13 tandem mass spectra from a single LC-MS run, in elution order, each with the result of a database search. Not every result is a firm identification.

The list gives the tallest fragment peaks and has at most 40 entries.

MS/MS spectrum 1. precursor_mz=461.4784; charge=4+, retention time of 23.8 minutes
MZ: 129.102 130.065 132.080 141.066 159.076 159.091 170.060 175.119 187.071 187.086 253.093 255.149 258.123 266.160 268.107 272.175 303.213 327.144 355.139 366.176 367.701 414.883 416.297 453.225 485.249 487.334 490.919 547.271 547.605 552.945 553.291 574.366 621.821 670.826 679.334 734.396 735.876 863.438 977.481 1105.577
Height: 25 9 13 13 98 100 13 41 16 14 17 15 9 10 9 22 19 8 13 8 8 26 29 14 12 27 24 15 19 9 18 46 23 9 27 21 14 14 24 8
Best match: DAWLN[+0.9840]HKNEC[+57.0215]SAIKR
Posterior probability: 99%
Not ruled out: none
Organism: Homo sapiens | Observed mass: 1841.884 Da
Fragment ions:
imm(W): 159.09
a2: 159.08
y5: 574.37
y1: 175.12
y3: 416.30
y11++: 679.33
y4: 487.33
y10+++: 414.88
y8: 977.48
y12+++: 490.92
y10++: 621.82
y6: 734.40
y2: 303.21
y9++: 553.29
internal N[+0.9840]H: 253.09
b2: 187.07
y12++: 735.88
y7: 863.44
y11+++: 453.23
b3-H2O: 355.14
internal HK: 266.16
y13+++: 552.95
y11-NH3++: 670.83
internal AW: 258.12
y6++: 367.70
y9: 1105.58
internal LN[+0.9840]H: 366.18

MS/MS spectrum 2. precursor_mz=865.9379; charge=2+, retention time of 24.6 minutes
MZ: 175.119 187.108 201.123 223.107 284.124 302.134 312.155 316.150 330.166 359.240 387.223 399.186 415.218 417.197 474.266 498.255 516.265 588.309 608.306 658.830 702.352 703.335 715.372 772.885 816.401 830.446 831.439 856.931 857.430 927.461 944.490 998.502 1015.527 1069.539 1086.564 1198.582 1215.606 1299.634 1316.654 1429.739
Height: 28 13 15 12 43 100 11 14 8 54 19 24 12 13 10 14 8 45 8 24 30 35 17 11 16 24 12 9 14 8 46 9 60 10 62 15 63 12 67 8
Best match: VSDLTQ[+0.9840]AANKNNDALR
Posterior probability: 99%
Not ruled out: none
Organism: Homo sapiens | Observed mass: 1729.861 Da
Fragment ions:
b3: 302.13
y12: 1316.65
y11: 1215.61
y10: 1086.56
y9: 1015.53
y3: 359.24
y8: 944.49
y5: 588.31
b3-H2O: 284.12
y6: 702.35
y1: 175.12
y12++: 658.83
y7: 830.45
a4: 387.22
y13++: 715.37
y15++: 816.40
y11-NH3: 1198.58
internal SDL: 316.15
precursor-NH3++: 857.43
b5-H2O: 498.26
internal SDLT: 417.20
b2: 187.11
b4: 415.22
y12-NH3: 1299.63
internal DLT-H2O: 312.16
y14++: 772.89
y10-NH3: 1069.54
y4: 474.27
y9-NH3: 998.50
precursor-H2O++: 856.93
y8-NH3: 927.46
b5: 516.27
y11++: 608.31
internal DLT: 330.17
y13: 1429.74

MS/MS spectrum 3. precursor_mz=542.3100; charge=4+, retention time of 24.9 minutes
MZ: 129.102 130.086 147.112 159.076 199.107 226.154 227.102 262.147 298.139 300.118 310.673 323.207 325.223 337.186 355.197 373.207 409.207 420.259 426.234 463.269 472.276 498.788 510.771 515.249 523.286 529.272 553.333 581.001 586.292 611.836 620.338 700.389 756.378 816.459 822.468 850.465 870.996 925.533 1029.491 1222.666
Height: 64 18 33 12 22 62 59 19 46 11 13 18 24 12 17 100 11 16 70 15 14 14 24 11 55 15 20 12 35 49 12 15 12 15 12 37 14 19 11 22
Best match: KPEAPPPKVPEAPKEVVPEK
Posterior probability: 98%
Not ruled out: none
Organism: Homo sapiens | Observed mass: 2165.211 Da
Fragment ions:
y3: 373.21
b4: 426.23
y1-H2O: 129.10
b2: 226.15
internal PE: 227.10
b5: 523.29
y11++: 611.84
internal PEA: 298.14
y1: 147.11
internal PKV: 325.22
y11: 1222.67
internal PE-CO: 199.11
y5-H2O: 553.33
b5++: 262.15
y8: 925.53
y1-NH3: 130.09
internal PPK: 323.21
b3: 355.20
internal PPPK: 420.26
y6: 700.39
y8++: 463.27
y4: 472.28
y9++: 498.79
y16++: 871.00
b6++: 310.67
y15++: 822.47
b6: 620.34
y16+++: 581.00
b3-H2O: 337.19
b4-NH3: 409.21

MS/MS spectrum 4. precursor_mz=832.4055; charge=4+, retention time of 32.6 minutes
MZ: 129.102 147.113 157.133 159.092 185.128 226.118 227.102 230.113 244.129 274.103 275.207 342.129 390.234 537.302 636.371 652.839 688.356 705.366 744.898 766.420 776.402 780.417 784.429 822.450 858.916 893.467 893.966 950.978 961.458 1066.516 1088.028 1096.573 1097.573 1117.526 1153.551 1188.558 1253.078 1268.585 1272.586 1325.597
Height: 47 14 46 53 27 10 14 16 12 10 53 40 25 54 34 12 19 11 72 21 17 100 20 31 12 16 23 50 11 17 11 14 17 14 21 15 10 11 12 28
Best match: AITQGNKAPARPAPDAPEDTGDSDEWVFDKK
Posterior probability: 99%
Not ruled out: none
Organism: Homo sapiens | Observed mass: 3325.593 Da
Fragment ions:
b16++: 780.42
b15++: 744.90
y4: 537.30
y2: 275.21
imm(W): 159.09
b19++: 950.98
y1-H2O: 129.10
a2: 157.13
internal PED: 342.13
y5: 636.37
y6: 822.45
y11: 1325.60
b2: 185.13
y3: 390.23
b18++ iso1: 893.97
b8-H2O: 766.42
y9: 1153.55
b8: 784.43
y8: 1066.52
b18++: 893.47
internal TQ: 230.11
b24++: 1188.56
y1: 147.11
internal PE: 227.10
internal DK: 244.13
y10: 1268.59
b25++: 1253.08
internal DTG: 274.10

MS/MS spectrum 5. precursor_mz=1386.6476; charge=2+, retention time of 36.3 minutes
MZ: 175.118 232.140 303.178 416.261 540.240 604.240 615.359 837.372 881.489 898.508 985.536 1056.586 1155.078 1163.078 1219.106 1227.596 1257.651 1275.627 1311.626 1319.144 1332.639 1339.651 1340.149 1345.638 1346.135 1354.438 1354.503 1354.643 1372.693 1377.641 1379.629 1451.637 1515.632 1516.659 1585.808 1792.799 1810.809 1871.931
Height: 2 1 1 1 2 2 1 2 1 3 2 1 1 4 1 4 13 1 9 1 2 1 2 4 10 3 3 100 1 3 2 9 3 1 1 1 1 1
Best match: [+42.0106]-M[+15.9949]EERPAETNANVDNSASPSVAQLAGR
Posterior probability: 99%
Not ruled out: none
Organism: Homo sapiens | Observed mass: 2771.281 Da
Fragment ions:
precursor-CH4SO++: 1354.64
y13: 1257.65
b13-CH4SO: 1451.64
y24++: 1227.60
y23++: 1163.08
b13: 1515.63
precursor-H2O++: 1377.64
y9: 898.51
y1: 175.12
y10: 985.54
b4-CH4SO: 540.24
b7-CH4SO: 837.37
b4: 604.24
y19: 1871.93
y24-NH3++: 1219.11
y3: 303.18
y2: 232.14
y6: 615.36
y14: 1372.69
y4: 416.26
y16: 1585.81
y9-NH3: 881.49
y11: 1056.59

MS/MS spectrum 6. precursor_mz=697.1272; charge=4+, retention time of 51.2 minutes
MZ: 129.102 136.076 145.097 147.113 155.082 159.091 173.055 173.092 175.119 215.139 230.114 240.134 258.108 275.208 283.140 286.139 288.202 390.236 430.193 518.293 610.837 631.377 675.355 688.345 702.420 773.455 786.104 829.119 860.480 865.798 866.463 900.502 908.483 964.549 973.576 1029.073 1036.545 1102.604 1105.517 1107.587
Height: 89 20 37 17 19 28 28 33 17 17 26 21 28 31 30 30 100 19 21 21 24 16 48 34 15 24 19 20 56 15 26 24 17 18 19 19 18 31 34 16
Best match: ATQEWLEKQAQLEKELSAALQDKK
Posterior probability: 99%
Not ruled out: none
Organism: Homo sapiens | Observed mass: 2784.480 Da
Fragment ions:
y1-H2O: 129.10
y8: 860.48
a2: 145.10
b2: 173.09
y2: 275.21
y10: 1102.60
b3-H2O: 283.14
internal QE: 258.11
imm(W): 159.09
internal TQ: 230.11
y7: 773.46
y16++: 900.50
y4: 518.29
b4: 430.19
y21+++: 829.12
b2-H2O: 155.08
y20+++: 786.10
y18++: 1029.07
y9: 973.58
y3: 390.24
y17++: 964.55
y1: 147.11
y5: 631.38
y6: 702.42

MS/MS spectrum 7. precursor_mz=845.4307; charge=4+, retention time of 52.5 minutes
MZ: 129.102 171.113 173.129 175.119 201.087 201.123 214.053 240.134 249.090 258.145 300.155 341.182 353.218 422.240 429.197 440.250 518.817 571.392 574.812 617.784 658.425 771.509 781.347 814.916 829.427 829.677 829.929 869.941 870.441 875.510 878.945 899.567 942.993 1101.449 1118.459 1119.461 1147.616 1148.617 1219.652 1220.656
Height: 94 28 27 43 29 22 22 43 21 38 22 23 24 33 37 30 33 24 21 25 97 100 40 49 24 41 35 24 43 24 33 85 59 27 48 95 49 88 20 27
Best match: TM[+15.9949]KDKQELEDFIKQSSEDSSHQISALVLR
Posterior probability: 90%
Not ruled out: none
Organism: Homo sapiens | Observed mass: 3377.694 Da
Fragment ions:
y7: 771.51
y6: 658.43
y8: 899.57
y17++: 942.99
y15++: 814.92
y1: 175.12
y16-H2O++ iso1: 870.44
precursor-CH4SO++++ iso1: 829.68
precursor-CH4SO++++ iso2: 829.93
y16++: 878.95
y9++: 518.82
b10++: 617.78
precursor-CH4SO++++: 829.43
y16-H2O++: 869.94
y5: 571.39
b2: 249.09

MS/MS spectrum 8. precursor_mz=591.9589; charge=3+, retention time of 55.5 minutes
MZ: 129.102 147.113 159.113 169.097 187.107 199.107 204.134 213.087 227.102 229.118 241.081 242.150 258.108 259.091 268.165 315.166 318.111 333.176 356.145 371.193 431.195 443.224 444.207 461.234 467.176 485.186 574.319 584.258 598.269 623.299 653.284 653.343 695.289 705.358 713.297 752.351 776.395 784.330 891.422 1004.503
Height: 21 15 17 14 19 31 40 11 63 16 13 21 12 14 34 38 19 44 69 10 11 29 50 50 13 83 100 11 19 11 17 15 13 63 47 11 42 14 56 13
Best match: VSVPEEELDAMLQEGK
Posterior probability: 99%
Not ruled out: none
Organism: Homo sapiens | Observed mass: 1772.855 Da
Fragment ions:
y5: 574.32
internal PEEE: 485.19
internal PEE: 356.15
internal PE: 227.10
y6: 705.36
y8: 891.42
y4-NH3: 444.21
y4: 461.23
internal PEEELD: 713.30
y3: 333.18
y7: 776.40
y2: 204.13
y3-H2O: 315.17
b3-H2O: 268.17
internal PE-CO: 199.11
y4-H2O: 443.22
internal LQ: 242.15
y1-H2O: 129.10
b2: 187.11
internal PEEEL: 598.27
internal DAM: 318.11
a2: 159.11
internal LD: 229.12
y1: 147.11
b2-H2O: 169.10
internal EE: 259.09
internal EE-H2O: 241.08
y9: 1004.50
internal QE: 258.11
b6-H2O: 623.30
b7-H2O: 752.35
internal LDAM: 431.20
internal LQE: 371.19

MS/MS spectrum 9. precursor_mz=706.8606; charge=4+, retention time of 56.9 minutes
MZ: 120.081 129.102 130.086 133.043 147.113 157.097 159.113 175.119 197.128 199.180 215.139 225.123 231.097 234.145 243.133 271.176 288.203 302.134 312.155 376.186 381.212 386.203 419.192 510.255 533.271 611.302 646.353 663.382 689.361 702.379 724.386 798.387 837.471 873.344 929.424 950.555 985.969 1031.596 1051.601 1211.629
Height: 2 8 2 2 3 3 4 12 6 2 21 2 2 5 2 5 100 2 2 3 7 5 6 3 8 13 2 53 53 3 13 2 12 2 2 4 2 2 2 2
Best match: EISVDEKHDFKDGIC[+57.0215]TLLITEFSK
Posterior probability: 90%
Not ruled out: none
Organism: Homo sapiens | Observed mass: 2823.413 Da
Fragment ions:
a2: 215.14
y6: 724.39
y5: 611.30
y7: 837.47
y1-H2O: 129.10
y3: 381.21
y2: 234.15
y8: 950.56
y1: 147.11
y4: 510.26
imm(F): 120.08
b3-H2O: 312.16
y9: 1051.60
b17-NH3++: 985.97
y10: 1211.63
b16-NH3++: 929.42
imm(C(cam)): 133.04
internal SVD: 302.13
b14-H2O++: 798.39
b2-H2O: 225.12
b2: 243.13
y1-NH3: 130.09

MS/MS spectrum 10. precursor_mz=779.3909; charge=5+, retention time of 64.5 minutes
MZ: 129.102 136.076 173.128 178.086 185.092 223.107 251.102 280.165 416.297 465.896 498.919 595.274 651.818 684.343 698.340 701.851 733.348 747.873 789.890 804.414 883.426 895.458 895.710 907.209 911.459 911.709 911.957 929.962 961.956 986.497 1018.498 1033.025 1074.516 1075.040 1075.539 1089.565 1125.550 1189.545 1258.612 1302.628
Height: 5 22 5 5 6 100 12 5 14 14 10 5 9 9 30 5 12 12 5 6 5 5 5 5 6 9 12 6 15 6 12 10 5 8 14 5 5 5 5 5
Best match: SYPSLTTKVEESGEHVILGTGELYLDC[+57.0215]VM[+15.9949]HDLRK
Posterior probability: 90%
Not ruled out: none
Organism: Homo sapiens | Observed mass: 3891.918 Da
Fragment ions:
a2: 223.11
imm(Y): 136.08
y16++: 961.96
y18++ iso1: 1075.54
y3: 416.30
b2: 251.10
y11++: 733.35
y17++: 1018.50
y10++: 651.82
y18++: 1075.04
internal PS: 185.09
y16-CH4SO++: 929.96
y17-CH4SO++: 986.50
y12++: 789.89
y9: 1189.55
y1-H2O: 129.10
y9++: 595.27
y9-CH4SO: 1125.55
y10: 1302.63
y8: 1074.52

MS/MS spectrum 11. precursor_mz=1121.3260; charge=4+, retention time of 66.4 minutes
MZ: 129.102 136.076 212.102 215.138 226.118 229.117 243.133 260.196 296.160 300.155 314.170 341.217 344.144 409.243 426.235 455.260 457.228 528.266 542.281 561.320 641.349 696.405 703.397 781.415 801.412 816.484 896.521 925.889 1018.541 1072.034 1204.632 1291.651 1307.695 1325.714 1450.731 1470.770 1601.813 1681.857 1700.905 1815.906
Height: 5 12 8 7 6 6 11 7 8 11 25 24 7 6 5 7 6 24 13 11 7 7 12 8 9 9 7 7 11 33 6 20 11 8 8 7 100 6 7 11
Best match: SKTTEIIHSTLNPTWDQTIIFDEVEIYGEPQTVLQNPPK
Posterior probability: 60%
Not ruled out: none
Observed mass: 4481.275 Da
Fragment ions:
y3: 341.22
imm(Y): 136.08
y12: 1307.70
b3-NH3: 300.16
y10++: 561.32
b12: 1325.71
y8: 896.52
y6: 696.41
internal DEV: 344.14
y4: 455.26
y13: 1470.77
y1-H2O: 129.10
internal TLNP: 426.24

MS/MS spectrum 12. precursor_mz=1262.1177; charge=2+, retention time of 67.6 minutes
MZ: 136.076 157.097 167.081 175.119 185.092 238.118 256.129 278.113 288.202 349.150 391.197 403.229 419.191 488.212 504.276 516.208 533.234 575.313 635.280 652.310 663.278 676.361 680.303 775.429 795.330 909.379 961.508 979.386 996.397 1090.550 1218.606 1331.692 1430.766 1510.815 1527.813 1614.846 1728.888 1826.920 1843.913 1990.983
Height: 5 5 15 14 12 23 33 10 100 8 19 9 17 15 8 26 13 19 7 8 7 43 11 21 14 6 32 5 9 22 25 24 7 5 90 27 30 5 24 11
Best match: PSAYNFDNSPVLQEWVTATDIR
Posterior probability: 99%
Not ruled out: none
Organism: Homo sapiens | Observed mass: 2522.221 Da
Fragment ions:
y2: 288.20
y13: 1527.81
y6: 676.36
b3: 256.13
y8: 961.51
y15: 1728.89
y14: 1614.85
b5-NH3: 516.21
y10: 1218.61
y16: 1843.91
y11: 1331.69
b3-H2O: 238.12
y9: 1090.55
y7: 775.43
a4: 391.20
y5: 575.31
b4: 419.19
b2-H2O: 167.08
b7: 795.33
y1: 175.12
b5: 533.23
b2: 185.09
b6: 680.30
y17: 1990.98
internal YN: 278.11
y3: 403.23
b9: 996.40
a6: 652.31
y4: 504.28
internal AYN: 349.15
b6-NH3: 663.28
y12: 1430.77
b8: 909.38
a2: 157.10
imm(Y): 136.08
b9-NH3: 979.39

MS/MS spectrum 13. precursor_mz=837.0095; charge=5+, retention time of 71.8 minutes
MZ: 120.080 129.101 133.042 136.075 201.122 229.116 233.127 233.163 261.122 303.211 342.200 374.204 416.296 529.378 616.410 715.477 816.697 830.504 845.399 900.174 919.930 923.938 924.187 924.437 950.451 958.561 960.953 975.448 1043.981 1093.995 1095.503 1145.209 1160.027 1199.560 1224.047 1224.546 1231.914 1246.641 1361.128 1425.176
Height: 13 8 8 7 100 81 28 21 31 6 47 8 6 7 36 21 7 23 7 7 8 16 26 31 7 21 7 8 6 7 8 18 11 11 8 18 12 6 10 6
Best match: DILFPYIEENVKEYLQTHWEEEEC[+57.0215]QQDVSLLRK
Posterior probability: 90%
Not ruled out: none
Organism: Homo sapiens | Observed mass: 4180.011 Da
Fragment ions:
a2: 201.12
b2: 229.12
b3: 342.20
y5: 616.41
internal PY: 261.12
internal PY-CO: 233.13
y7: 830.50
y6: 715.48
y8: 958.56
imm(F): 120.08
y1-H2O: 129.10
internal PYI: 374.20
imm(C(cam)): 133.04
y4: 529.38
y17++: 1094.00
imm(Y): 136.08
y3: 416.30
y2: 303.21
y10: 1246.64

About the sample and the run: The sample derives from Homo sapiens. Sample conditions: clinical group: histologically normal; time: fetal; material: heart; extract: basic reversed-phase peptide fractionation; method: basic reversed-phase fractionation, LTQ Orbitrap Elite; fraction: 14. For digestion, trypsin was used. Fragmentation = HCD.